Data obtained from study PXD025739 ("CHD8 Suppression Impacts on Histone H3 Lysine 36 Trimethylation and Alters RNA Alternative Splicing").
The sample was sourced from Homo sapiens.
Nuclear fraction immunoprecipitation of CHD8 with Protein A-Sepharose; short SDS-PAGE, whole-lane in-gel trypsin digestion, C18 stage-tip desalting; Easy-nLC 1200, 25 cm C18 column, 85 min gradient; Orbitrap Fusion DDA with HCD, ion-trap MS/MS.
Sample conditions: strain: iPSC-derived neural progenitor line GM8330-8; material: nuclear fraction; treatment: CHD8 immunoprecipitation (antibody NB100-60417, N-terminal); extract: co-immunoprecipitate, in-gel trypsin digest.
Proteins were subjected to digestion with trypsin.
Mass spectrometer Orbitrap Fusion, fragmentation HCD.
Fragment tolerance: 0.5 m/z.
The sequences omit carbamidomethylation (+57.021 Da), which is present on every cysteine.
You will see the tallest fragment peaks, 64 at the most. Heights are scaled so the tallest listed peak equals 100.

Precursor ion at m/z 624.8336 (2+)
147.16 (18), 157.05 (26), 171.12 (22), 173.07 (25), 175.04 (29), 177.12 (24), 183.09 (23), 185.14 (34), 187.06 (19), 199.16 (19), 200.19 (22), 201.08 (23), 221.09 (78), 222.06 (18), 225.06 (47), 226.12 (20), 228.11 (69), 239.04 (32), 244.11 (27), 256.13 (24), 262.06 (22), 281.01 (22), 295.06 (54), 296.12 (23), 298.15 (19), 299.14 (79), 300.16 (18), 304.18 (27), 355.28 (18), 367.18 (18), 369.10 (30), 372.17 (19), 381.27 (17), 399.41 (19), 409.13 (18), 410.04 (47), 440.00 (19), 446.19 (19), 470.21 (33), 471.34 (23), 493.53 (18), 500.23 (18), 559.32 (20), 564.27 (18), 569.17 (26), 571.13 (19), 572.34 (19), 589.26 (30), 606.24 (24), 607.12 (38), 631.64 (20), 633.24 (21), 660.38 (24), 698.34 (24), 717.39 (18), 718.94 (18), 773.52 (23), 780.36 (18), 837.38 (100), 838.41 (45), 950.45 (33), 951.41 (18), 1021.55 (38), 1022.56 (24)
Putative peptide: LNALGFSLEQ(+0.98)R, probability 99%
Molecular formula: C55H89N15O18; Error: +1.3 ppm; Backbone bonds with an ion: 7 of 10; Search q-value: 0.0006; Protein: Cytospin-A (SPECC1L, Q69YQ0); Organism: Homo sapiens; Order not shown by the fragments: L1-N2, S7-E9
What each peak is: 157.05 y1-H2O | 175.04 y1 | 200.19 a2 | 228.11 b2 | 299.14 b3 | 304.18 y2 | 633.24 y5 | 780.36 y6 | 837.38 y7 | 838.41 y7 13C | 950.45 y8 | 951.41 y8 13C | 1021.55 y9 | 1022.56 y9 13C